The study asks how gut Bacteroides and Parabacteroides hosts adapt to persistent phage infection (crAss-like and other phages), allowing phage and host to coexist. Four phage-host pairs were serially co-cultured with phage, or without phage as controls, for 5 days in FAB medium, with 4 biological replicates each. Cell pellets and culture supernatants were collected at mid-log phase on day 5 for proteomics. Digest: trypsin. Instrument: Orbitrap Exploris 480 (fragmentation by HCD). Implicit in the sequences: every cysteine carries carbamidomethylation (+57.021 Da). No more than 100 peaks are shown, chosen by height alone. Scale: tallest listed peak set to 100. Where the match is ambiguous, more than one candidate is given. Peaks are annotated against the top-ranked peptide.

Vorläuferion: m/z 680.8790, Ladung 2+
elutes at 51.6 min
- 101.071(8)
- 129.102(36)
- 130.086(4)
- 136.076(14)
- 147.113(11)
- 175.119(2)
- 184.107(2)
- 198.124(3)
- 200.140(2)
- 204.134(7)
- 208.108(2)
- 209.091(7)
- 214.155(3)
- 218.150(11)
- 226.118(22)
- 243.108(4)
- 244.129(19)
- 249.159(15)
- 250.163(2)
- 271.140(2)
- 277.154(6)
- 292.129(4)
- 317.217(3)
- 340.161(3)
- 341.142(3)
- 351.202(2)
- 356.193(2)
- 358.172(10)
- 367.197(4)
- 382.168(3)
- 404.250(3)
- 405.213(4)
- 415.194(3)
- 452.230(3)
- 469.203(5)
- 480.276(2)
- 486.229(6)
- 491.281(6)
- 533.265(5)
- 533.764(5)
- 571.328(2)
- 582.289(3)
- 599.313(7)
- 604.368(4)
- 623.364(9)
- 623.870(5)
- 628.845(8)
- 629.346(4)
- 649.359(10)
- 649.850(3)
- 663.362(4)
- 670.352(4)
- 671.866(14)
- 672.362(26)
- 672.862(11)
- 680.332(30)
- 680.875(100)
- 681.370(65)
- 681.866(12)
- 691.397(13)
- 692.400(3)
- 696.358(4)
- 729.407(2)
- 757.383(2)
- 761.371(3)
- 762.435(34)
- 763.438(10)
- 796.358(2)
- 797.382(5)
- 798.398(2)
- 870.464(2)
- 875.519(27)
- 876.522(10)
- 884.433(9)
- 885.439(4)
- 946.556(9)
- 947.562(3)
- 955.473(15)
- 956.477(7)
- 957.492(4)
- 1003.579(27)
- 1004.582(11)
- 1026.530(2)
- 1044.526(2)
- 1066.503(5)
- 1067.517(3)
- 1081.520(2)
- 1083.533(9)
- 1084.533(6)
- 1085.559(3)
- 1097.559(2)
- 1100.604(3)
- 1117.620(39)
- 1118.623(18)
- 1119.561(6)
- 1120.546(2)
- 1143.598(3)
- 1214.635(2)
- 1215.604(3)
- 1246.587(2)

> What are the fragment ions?
129.10 y(1)-18; 130.09 y(1)-17; 147.11 y(1); 200.14 y(2)-18; 218.15 y(2); 226.12 b(2)-18; 243.11 internal NGA; 244.13 b(2); 317.22 y(3); 340.16 b(3)-18; 341.14 b(3)-17; 356.19 internal NGAI; 358.17 b(3); 404.25 y(4); 415.19 b(4); 469.20 b(5)-17; 486.23 b(5); 491.28 y(5); 582.29 b(6)-17; 599.31 b(6); 604.37 y(6); 623.36 y(13)^2; 623.87 y(13)^2 iso1; 670.35 b(7); 671.87 p-18^2; 672.36 p-17^2; 672.86 p-17^2 iso1; 680.88 p^2; 691.40 y(7); 692.40 y(7) iso1; 757.38 b(8); 762.44 y(8); 763.44 y(8) iso1; 870.46 b(9); 875.52 y(9); 876.52 y(9) iso1; 946.56 y(10); 947.56 y(10) iso1; 957.49 b(10); 1003.58 y(11); 1004.58 y(11) iso1; 1026.53 b(11)-18; 1044.53 b(11); 1117.62 y(12); 1118.62 y(12) iso1; 1143.60 b(12); 1214.64 b(13)

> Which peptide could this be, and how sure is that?
DKNGAIASLSSVAK
ID confidence: 0.90
Probably co-isolated: IYQASTSELYGK (2+), giving 204.13 y(2); 277.15 b(2); 367.20 y(3); 405.21 b(3); 696.36 y(6); 884.43 y(8); 955.47 y(9); 1083.53 y(10); 1246.59 y(11)